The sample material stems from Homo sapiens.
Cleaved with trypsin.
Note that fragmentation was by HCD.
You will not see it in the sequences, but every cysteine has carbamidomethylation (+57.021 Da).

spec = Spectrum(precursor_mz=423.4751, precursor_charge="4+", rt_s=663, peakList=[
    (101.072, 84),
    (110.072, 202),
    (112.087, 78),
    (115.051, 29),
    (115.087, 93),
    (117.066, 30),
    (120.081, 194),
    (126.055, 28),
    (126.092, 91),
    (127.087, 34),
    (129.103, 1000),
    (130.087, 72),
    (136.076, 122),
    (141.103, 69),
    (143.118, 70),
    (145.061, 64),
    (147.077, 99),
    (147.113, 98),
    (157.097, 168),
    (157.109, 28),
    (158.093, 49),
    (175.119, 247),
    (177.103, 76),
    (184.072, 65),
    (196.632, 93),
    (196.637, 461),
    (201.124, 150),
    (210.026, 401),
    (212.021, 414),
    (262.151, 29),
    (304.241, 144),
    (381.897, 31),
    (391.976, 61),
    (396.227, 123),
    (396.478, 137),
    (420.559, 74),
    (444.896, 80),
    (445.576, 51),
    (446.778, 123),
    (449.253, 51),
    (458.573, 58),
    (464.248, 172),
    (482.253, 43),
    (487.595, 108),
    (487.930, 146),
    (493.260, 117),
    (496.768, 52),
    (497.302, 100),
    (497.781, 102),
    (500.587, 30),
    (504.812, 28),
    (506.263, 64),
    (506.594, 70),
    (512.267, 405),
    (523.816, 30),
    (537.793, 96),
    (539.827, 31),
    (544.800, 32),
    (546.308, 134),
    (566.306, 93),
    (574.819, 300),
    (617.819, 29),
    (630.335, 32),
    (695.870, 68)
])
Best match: GVGSGGQGPPPPRRESR
Estimated confidence: 99%
Alternative assignments: none
Formula: C69H115N27O23
Calculated mass: 1689.8659 Da
Intensity explained: 43%
Protein match: Protein PRRC2A (PRRC2A, P48634)
Position in protein: 905-921
Protein's organism: Homo sapiens
Precursor neutral mass: 1689.871 Da
Residues the ladder does not order: G1-V2, G5-Q7, P11-E15
Ion assignments: 101.072 is immonium Q, 112.087 is immonium R-NH3, 129.103 is a2, 157.097 is b2, 157.109 is y1-H2O, 158.093 is y1-NH3, 175.119 is y1, 262.151 is y2, 449.253 is y7++, 464.248 is y13+++, 493.260 is y14+++, 497.781 is y8++, 506.263 is b16+++, 506.594 is b16+++ isotope, 512.267 is y15+++, 537.793 is y9-NH3++, 546.308 is y9++, 566.306 is y10-NH3++, 574.819 is y10++, 630.335 is y11-NH3++, 695.870 is y13++